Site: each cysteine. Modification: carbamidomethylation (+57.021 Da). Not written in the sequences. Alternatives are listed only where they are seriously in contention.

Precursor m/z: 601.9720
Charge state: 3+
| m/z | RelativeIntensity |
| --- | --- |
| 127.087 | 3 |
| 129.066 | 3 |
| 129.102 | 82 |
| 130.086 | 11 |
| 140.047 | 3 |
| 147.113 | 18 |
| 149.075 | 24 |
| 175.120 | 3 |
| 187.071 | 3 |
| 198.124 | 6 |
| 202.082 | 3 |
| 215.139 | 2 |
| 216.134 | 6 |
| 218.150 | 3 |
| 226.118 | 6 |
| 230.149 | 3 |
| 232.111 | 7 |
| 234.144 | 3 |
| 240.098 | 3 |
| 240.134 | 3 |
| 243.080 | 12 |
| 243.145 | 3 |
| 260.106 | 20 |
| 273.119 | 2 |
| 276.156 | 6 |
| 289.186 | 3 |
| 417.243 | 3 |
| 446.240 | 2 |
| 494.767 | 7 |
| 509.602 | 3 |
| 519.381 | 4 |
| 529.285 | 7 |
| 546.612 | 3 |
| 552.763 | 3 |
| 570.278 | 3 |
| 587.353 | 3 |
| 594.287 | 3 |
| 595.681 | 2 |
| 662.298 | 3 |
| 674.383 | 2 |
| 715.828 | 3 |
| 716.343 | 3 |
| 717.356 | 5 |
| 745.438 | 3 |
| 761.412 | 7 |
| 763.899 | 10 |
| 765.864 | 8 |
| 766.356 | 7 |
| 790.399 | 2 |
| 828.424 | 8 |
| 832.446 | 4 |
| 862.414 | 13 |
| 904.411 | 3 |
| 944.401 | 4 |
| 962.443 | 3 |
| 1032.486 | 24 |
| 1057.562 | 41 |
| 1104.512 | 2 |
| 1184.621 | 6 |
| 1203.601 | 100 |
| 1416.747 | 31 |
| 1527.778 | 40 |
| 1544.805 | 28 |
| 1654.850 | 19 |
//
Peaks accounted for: 129.10 is y1-H2O | 130.09 is y1-NH3 | 147.11 is y1 | 198.12 is internal PQ-CO | 216.13 is internal SK | 218.15 is y2 | 226.12 is internal PQ | 232.11 is a2 | 243.08 is b2-NH3 | 260.11 is b2 | 273.12 is internal QGS | 289.19 is y3 | 417.24 is y4 | 529.29 is y11++ | 587.35 is y6 | 674.38 is y7 | 761.41 is y8 | 763.90 is y16-H2O++ | 828.42 is y17-NH3++ | 832.45 is y9 | 1057.56 is y11 | 1416.75 is y15 | 1527.78 is y16-NH3 | 1544.81 is y16 | 1654.85 is y17-H2O
Putative peptide: MQQGSSKPQASSGLQAAK
Estimated confidence: 0.99
Not ruled out: none found
Modifications: none
Molecular formula: C73H126N24O27S
Error: -0.2 ppm
Intensity explained: 57%
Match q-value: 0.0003
From protein: Uncharacterized protein (NEMVEDRAFT_v1g178940, A7RK66)
Residues: 202-219
Measured neutral mass: 1802.894 Da
Order not fixed by the main ion series: M1-Q2, G4-K7, P8-Q9, G13-L14

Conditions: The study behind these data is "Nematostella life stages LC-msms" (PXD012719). The sample derives from Nematostella vectensis. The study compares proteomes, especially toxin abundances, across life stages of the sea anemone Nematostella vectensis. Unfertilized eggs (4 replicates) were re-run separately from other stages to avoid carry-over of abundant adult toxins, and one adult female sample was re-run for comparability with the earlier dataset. The proteins were cleaved with trypsin. Recorded on Q Exactive. Charge deconvolution was applied to those fragments whose charge was readable.